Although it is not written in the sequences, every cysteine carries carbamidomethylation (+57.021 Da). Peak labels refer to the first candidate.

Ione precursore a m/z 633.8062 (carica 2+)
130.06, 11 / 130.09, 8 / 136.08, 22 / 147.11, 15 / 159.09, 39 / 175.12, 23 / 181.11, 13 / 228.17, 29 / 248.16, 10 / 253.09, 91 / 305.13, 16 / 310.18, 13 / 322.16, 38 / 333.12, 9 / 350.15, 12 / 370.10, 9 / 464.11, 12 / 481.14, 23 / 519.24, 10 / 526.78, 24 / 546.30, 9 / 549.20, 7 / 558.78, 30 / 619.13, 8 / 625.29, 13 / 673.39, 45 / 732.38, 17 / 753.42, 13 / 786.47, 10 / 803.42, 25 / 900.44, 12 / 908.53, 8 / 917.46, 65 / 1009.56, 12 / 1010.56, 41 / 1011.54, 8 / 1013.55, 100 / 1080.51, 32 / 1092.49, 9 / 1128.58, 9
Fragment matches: 917.46 y_7, 159.09 imm. W, 322.16 a_2, 1080.51 y_8, 803.42 y_6, 175.12 y_1, 136.08 imm. Y, 732.38 y_5, 625.29 prec-NH3^2, 900.44 y_7-NH3, 350.15 b_2, 546.30 y_4, 1092.49 b_8
Call: WYNAWNEKR (confidence 0.99)
Modifications: none
Calculated monoisotopic mass: 1265.5942 Da
Matched intensity: 35%
Backbone bonds with an ion: 6 of 8
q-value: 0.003
From protein: C-X-C motif chemokine 14 (Cxcl14, Q9WUQ5)
Location: 86-94
Order taken from the database: N6-K8

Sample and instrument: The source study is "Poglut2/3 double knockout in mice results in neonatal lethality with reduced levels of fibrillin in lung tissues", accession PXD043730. Organism(s): Mus musculus. For digestion, trypsin was used. Which instrument and fragmentation? Q Exactive and HCD.